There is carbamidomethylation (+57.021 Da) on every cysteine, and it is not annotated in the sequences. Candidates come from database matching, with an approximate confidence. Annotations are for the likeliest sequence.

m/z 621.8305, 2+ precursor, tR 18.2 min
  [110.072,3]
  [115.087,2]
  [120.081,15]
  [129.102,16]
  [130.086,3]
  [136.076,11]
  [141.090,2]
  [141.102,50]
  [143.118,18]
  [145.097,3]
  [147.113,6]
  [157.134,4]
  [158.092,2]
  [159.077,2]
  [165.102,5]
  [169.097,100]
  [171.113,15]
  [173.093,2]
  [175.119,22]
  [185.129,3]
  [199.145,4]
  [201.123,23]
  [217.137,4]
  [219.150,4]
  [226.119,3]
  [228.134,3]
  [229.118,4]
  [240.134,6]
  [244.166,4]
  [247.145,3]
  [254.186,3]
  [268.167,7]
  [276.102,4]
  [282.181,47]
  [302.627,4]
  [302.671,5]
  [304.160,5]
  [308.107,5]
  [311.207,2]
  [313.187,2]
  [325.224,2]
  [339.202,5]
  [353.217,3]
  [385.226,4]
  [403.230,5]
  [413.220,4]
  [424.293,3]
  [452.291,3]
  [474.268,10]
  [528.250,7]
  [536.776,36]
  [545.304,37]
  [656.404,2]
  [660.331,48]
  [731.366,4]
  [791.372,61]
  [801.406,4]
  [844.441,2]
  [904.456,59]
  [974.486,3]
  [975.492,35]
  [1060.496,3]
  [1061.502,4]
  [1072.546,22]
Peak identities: 175.119 (y1) | 304.160 (y2) | 403.230 (y3) | 474.268 (y4) | 545.304 (y5) | 660.331 (y6) | 791.372 (y7) | 904.456 (y8) | 975.492 (y9) | 1072.546 (y10) | 536.776 (y10^2) | 171.113 (b2) | 268.167 (b3) | 339.202 (b4) | 452.291 (b5) | 158.092 (y1-NH3) | 143.118 (a2) | 311.207 (a4) | 424.293 (a5) | 141.102 (internal-AP-CO) | 157.134 (internal-AL-CO) | 169.097 (internal-AP) | 185.129 (internal-AL) | 201.123 (internal-VE-CO) | 229.118 (internal-VE) | 240.134 (internal-APA) | 282.181 (internal-PAL) | 353.217 (internal-APAL) | 413.220 (internal-PALM) | 528.250 (internal-PALMD)
Putative peptide: VAPALMDAAVER [99%]
Mods: none | Cleavages seen: 10 of 11 | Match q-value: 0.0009 | From protein: Carbonic anhydrase (LOC100834303, A0A0Q3ISW1) | Taxon: Brachypodium distachyon

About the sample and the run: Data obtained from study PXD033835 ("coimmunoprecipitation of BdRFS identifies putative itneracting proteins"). The sample was sourced from Brachypodium distachyon. Experimental condition: material: leaf; health: healthy; extract: co-immunoprecipitation eluate, in-gel trypsin digest. The proteins had been digested by trypsin. The fragmentation method was HCD, and the measurements were made on Q Exactive HF.